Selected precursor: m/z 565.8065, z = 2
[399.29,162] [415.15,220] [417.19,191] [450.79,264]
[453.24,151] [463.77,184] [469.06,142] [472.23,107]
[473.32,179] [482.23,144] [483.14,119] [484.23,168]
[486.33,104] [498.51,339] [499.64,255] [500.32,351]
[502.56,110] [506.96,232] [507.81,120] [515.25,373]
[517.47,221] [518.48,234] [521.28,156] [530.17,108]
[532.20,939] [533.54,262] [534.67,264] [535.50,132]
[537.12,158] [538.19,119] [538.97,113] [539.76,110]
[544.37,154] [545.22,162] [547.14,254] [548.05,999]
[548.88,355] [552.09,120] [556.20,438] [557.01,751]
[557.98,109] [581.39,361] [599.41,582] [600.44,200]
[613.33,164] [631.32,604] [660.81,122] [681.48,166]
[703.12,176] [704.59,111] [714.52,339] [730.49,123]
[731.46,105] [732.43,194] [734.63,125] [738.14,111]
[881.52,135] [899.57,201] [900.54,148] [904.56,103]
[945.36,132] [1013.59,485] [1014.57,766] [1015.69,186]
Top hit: ILTATVDNANV
How sure: almost certain
Modified residues: none; Molecular formula: C48H83N13O18; Monoisotopic mass: 1129.5979 Da; Error: +0.5 ppm; Share of listed intensity explained: 38%; Cleavages seen: 7 of 10; Measured neutral mass: 1129.598 Da; Peptide ends: one end was not made by the enzyme; Residues the ladder does not order: T3-A4, N8-A9
Ion assignments: y5 532.20; p-H2O++ 557.01; y6 631.32; b6 599.41; b10 1013.59; b6-H2O 581.39; b5 500.32; b7 714.52; b9 899.57; b6 isotope 600.44; y7 732.43; y4 417.19; y6-H2O 613.33; b4 399.29; b9 isotope 900.54; b9-H2O 881.52; y9 904.56

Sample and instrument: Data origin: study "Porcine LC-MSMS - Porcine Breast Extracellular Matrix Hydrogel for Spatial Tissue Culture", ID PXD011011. Organism: Sus scrofa domesticus. Proteomic characterisation of the extracellular matrix extracted from decellularised porcine breast fatty tissue, used to make hydrogels and porous scaffolds for spatial culture of human breast cells. Decellularisation with detergents (conventional method versus a modified method) was followed by protein extraction with a urea/thiourea gradient and LC-MS/MS identification. Sample conditions: material: decellularized breast fatty tissue extracellular matrix. Enzymatic digestion was performed using trypsin. For these measurements the instrument was LTQ Orbitrap Elite. Fragments were measured at unit resolution, so match them within 0.5 m/z.